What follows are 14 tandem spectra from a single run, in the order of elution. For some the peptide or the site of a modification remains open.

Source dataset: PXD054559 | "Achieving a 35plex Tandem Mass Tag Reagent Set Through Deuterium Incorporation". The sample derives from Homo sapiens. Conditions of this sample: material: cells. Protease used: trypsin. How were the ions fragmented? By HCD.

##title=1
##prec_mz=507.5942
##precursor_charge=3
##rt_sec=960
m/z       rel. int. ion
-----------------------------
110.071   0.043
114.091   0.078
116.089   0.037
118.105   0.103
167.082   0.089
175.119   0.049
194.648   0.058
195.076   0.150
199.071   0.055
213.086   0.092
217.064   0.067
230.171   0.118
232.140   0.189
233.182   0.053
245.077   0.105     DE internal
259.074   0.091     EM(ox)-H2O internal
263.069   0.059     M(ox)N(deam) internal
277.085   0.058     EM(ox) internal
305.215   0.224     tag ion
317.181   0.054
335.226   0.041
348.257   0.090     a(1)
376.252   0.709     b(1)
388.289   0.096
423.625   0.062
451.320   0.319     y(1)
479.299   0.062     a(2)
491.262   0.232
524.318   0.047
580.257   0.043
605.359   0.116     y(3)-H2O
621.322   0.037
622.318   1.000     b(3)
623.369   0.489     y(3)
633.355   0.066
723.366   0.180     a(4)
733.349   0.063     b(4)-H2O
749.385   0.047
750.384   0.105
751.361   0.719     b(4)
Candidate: (tmtpro)-AMDEM(ox)N(deam)GK(tmtpro), likely or (tmtpro)-AMDEM(ox)NGK(tmtpro) via the M+1 peak, unlikely
Deamidation and a 13C precursor both add about 1 Da.
Species: Homo sapiens

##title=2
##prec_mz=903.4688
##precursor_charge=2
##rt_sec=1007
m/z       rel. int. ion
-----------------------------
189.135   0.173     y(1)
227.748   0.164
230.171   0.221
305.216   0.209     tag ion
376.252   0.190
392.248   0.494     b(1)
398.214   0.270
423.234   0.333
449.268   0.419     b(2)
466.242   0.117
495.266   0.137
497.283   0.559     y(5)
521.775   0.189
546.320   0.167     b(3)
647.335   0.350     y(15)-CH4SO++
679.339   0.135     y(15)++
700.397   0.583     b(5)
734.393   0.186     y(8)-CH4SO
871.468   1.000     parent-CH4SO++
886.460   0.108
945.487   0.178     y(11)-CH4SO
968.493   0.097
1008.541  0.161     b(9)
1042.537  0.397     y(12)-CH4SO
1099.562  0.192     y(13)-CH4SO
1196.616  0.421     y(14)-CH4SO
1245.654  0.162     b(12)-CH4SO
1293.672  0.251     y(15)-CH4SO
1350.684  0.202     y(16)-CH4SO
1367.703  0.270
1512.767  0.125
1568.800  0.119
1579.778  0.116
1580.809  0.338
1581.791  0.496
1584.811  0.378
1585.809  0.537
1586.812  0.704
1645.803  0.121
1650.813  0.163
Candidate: (tmtpro)-SGPPGPPGGPGM(ox)PPGGR(me), unlikely or (tmtpro)-SGPPGPPGGP(ox)GMPPGGR(me), unlikely
The doubt is over which residue is modified.

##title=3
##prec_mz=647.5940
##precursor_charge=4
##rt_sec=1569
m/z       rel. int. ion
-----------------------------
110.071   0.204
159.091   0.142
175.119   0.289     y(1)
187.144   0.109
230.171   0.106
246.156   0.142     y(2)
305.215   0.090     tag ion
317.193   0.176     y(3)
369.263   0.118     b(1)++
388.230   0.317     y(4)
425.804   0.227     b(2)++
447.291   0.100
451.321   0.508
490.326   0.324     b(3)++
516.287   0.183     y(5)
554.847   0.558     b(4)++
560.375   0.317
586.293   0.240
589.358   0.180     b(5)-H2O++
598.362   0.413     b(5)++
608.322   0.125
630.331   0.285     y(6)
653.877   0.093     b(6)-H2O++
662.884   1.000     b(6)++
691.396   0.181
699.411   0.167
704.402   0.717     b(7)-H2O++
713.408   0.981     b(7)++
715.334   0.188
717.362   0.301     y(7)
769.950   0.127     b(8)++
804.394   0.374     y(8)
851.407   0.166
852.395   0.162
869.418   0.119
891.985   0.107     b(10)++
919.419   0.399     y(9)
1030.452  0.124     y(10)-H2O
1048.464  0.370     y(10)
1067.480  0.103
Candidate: (tmtpro)-K(tmtpro)IEESETIEDSSNQAAAR via the M+1 peak, confident
Matched intensity: 73%; Backbone bonds with an ion: 17 of 17; Species: Homo sapiens

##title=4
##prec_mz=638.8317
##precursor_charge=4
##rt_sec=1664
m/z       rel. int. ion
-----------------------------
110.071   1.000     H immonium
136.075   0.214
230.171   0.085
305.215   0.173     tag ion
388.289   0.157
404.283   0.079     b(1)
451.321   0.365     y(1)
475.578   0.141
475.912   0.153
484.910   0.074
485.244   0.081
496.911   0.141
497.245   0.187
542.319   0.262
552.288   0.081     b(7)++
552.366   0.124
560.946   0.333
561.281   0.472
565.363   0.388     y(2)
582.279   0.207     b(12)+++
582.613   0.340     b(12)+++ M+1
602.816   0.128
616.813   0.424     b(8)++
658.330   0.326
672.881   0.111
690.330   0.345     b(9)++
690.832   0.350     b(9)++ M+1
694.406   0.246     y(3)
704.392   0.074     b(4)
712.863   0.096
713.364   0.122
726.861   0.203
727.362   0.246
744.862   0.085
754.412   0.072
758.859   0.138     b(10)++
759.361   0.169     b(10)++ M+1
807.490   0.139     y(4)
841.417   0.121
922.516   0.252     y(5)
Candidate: (tmtpro)-VANDRDQEM(ox)HIDLENK(tmtpro) via the M+1 peak, confident
Matched intensity: 55%; Backbone bonds with an ion: 11 of 15; Species: Homo sapiens

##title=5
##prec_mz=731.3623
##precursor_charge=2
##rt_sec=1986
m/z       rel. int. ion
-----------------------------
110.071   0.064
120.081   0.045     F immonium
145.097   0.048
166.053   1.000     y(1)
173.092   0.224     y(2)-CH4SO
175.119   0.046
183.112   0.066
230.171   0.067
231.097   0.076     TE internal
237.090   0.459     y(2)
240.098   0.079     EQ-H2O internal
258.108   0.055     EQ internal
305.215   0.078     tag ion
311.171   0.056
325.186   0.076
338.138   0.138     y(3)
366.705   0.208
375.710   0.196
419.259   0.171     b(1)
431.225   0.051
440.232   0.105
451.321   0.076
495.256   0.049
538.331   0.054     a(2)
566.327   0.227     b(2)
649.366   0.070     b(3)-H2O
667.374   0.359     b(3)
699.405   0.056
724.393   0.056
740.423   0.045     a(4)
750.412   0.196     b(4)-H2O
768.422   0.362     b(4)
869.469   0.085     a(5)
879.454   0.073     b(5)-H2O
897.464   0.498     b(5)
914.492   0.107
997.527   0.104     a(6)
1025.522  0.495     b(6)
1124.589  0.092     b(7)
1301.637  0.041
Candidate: (tmtpro)-NFTTEQVTAM(ox), confident
Matched intensity: 78%; Backbone bonds with an ion: 9 of 9; Species: Homo sapiens

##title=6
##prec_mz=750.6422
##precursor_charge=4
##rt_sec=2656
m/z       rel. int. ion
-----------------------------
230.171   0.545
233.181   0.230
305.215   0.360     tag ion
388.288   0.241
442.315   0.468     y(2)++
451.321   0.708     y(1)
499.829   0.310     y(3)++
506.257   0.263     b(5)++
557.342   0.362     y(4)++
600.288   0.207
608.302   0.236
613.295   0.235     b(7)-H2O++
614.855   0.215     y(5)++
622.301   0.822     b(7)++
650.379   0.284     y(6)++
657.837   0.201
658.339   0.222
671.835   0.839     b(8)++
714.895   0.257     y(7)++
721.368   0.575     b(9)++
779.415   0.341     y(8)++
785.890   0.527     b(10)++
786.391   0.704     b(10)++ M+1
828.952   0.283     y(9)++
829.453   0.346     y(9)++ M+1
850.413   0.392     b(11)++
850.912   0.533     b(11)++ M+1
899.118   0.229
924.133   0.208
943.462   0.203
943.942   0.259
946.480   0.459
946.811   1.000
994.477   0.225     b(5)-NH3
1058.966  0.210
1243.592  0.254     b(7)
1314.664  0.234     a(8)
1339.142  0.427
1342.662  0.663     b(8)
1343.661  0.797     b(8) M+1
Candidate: (tmtpro)-YREEEMTVVEEADDDK(tmtpro)K(tmtpro) via the M+1 peak, confident
Matched intensity: 69%; Backbone bonds with an ion: 11 of 16; Species: Homo sapiens

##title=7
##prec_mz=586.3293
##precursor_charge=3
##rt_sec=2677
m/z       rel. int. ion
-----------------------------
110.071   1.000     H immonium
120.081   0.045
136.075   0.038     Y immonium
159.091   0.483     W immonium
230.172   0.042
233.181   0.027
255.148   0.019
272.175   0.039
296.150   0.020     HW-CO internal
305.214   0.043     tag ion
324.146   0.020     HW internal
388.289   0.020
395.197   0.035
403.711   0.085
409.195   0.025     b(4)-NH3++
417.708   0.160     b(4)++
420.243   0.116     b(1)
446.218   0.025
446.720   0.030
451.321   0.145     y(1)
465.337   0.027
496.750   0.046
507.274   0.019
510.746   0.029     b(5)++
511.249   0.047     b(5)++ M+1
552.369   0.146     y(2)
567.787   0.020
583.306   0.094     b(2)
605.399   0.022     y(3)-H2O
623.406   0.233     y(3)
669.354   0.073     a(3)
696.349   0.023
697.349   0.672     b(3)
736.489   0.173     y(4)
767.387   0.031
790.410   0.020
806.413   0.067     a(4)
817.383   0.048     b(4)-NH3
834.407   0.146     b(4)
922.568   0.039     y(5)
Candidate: (tmtpro)-DYNHWLATK(tmtpro) via the M+1 peak, confident
Matched intensity: 87%; Backbone bonds with an ion: 8 of 8; Species: Homo sapiens

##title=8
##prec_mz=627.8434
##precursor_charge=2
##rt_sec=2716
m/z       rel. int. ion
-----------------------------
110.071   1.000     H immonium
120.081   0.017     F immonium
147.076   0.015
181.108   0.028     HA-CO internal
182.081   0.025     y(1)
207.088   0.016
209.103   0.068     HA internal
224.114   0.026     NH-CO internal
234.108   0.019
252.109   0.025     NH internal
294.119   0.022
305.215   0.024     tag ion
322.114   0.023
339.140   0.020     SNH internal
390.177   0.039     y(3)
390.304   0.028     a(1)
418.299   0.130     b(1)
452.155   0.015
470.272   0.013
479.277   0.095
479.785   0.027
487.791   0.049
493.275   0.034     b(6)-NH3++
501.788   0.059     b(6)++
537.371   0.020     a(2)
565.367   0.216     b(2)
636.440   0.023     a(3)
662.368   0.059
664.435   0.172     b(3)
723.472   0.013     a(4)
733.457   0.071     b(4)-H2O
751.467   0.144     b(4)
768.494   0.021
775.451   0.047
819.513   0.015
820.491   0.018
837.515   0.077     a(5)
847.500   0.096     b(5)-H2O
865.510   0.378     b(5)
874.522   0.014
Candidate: (tmtpro)-LFVSNHAY, confident
Matched intensity: 85%; Backbone bonds with an ion: 7 of 7; Species: Homo sapiens

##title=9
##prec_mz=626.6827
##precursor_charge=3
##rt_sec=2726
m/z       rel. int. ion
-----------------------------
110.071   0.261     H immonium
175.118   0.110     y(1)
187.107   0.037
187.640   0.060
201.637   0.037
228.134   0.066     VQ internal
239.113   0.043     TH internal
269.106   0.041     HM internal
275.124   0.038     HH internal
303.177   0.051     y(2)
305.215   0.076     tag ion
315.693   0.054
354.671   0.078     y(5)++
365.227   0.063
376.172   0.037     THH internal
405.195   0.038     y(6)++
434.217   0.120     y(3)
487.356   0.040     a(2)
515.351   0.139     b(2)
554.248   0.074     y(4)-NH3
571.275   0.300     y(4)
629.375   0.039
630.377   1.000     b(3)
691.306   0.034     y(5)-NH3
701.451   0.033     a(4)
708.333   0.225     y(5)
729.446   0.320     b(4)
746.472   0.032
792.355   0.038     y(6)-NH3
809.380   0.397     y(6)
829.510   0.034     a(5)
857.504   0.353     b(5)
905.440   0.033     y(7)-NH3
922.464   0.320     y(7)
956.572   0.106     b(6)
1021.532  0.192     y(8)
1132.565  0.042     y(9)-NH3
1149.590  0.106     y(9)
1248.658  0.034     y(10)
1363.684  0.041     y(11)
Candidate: (tmtpro)-PIDVQVITHHMQR, confident
Matched intensity: 94%; Backbone bonds with an ion: 11 of 12; Species: Homo sapiens

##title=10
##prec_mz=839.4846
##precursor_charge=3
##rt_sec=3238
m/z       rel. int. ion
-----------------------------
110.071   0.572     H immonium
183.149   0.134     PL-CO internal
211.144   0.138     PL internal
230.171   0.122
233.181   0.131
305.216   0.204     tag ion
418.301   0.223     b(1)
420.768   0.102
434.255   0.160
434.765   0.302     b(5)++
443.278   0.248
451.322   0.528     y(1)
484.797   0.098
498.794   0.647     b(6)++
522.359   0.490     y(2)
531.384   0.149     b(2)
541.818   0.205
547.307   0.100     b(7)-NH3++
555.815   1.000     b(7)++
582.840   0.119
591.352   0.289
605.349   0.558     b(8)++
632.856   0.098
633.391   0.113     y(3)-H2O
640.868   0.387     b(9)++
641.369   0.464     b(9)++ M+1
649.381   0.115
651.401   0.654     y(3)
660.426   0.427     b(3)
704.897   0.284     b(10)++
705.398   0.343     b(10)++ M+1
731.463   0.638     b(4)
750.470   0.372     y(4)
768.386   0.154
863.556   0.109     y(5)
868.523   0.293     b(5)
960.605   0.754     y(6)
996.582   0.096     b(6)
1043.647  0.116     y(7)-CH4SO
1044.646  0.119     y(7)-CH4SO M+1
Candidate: (tmtpro)-ILEAHQNVAQM(ox)PLVEAK(tmtpro) via the M+1 peak, probable
Matched intensity: 85%; Backbone bonds with an ion: 16 of 16; Species: Homo sapiens

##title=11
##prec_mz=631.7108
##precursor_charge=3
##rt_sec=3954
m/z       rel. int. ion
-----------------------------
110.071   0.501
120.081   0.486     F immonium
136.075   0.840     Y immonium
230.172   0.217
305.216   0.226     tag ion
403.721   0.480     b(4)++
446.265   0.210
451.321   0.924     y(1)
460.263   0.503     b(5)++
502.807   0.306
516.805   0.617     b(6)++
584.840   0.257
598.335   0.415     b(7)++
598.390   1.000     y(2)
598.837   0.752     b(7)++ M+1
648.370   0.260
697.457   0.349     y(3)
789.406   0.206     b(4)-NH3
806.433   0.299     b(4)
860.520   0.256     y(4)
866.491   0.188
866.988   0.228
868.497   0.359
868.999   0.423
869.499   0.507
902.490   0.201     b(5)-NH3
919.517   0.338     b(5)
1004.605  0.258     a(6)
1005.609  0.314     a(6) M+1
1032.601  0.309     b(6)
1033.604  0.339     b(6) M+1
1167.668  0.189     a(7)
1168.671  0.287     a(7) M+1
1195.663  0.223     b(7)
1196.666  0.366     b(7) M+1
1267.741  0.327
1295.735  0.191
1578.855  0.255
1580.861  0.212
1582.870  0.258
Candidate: (tmtpro)-RESELIYVFK(tmtpro) via the M+1 peak, confident
Matched intensity: 68%; Backbone bonds with an ion: 6 of 9; Species: Homo sapiens

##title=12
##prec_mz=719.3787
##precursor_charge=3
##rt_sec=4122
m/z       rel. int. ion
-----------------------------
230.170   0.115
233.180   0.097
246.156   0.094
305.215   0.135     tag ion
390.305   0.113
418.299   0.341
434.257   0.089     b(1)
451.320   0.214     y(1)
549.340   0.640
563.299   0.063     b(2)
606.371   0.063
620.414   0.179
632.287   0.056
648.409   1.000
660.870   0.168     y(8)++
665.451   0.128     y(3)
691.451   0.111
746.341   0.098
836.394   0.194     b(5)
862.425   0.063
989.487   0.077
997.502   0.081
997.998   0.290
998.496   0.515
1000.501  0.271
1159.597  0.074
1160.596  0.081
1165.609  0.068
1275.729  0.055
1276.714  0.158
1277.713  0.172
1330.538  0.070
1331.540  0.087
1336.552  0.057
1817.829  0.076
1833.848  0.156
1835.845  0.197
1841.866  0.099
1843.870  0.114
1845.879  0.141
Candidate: (tmtpro)-EEASDYLELDTIK(tmtpro) plus a sodium ion in place of a proton (+21.982 Da), site not determined, possible

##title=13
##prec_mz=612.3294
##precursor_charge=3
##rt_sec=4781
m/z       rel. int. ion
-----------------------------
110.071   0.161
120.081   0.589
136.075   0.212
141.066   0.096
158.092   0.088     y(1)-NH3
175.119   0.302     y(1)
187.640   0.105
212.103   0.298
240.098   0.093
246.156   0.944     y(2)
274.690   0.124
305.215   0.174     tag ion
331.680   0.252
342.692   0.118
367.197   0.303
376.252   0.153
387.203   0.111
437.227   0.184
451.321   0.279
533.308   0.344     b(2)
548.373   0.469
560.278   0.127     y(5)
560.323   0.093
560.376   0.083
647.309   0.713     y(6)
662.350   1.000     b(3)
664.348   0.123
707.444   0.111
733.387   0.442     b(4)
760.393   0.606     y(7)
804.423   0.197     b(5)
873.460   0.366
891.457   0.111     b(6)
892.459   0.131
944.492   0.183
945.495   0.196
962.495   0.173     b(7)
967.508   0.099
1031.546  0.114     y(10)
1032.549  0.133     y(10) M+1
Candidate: (tmtpro)-PMEAASAILSQADAR, confident
Matched intensity: 53%; Backbone bonds with an ion: 11 of 14; Species: Homo sapiens

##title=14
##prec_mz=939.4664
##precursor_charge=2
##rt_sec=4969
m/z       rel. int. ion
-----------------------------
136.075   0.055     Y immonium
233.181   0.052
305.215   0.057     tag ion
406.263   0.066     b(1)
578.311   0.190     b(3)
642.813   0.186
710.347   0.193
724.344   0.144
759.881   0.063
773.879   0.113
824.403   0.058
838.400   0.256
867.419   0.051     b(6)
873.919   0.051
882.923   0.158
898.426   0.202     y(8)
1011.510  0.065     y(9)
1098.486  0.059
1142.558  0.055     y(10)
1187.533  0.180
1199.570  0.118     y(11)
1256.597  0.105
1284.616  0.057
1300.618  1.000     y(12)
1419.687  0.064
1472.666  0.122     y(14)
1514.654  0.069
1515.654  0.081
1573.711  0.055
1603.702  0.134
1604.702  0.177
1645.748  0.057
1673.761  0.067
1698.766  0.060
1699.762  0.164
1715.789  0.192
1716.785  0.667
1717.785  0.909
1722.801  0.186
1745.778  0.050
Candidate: (tmtpro)-TGDTGMLPANYVEAI and a sodium ion in place of a proton (+21.982 Da), position not fixed by the fragments, possible